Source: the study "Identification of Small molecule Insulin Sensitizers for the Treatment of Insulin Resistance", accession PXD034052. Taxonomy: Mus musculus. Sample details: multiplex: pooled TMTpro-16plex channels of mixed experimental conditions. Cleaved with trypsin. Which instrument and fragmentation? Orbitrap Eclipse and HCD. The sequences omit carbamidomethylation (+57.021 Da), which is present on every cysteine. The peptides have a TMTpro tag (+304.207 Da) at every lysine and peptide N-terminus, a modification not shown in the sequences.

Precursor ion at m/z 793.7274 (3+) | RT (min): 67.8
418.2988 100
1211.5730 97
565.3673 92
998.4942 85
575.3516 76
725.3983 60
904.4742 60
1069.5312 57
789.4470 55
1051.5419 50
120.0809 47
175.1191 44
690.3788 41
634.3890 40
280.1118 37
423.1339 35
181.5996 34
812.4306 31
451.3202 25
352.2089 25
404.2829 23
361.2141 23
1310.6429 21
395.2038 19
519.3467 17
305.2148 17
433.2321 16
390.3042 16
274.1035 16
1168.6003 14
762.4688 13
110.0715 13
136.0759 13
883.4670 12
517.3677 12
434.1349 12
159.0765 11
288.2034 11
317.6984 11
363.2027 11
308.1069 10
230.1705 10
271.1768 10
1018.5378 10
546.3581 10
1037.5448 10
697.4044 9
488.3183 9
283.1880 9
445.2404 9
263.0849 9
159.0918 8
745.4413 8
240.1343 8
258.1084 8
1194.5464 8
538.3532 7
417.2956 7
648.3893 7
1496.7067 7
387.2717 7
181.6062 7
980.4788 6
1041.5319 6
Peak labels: 175.1191 y1 +R, 288.2034 y2 +I, 387.2717 y3 +V, 488.3183 y4 +T, 575.3516 y5 +S, 690.3788 y6 +D, 789.4470 y7 +V, 904.4742 y8 +D, 1051.5419 y9 +F, 1211.5730 y10 +C, 1310.6429 y11 +V, 1496.7067 y13 +DA, 418.2988 b1 +L, 565.3673 b2 +F, 725.3983 b3 +C, 812.4306 b4 +S, 883.4670 b5 +A, 998.4942 b6 +D, 1069.5312 b7 +A, 1168.6003 b8 +V, 271.1768 y2-NH3, 1194.5464 y10-NH3, 980.4788 b6-H2O, 390.3042 a1, 697.4044 a3, 1041.5319 a7, 159.0765 SA internal, 258.1084 ADA internal, 274.1035 SAD internal, 280.1118 FC-CO internal, 308.1069 FC internal, 423.1339 CFD internal, 434.1349 CSAD internal, 120.0809 immonium F, 305.2148 whole tag
Putative peptide: LFCSADAVCFDVDSTVIR
ID confidence: 99%
Next best: nothing close
Error: +1.4 ppm; Backbone bonds with an ion: 17 of 17; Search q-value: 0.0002; Protein match: Phosphoserine phosphatase (Psph, Q99LS3); Location: 10-27; Residues the ladder does not order: none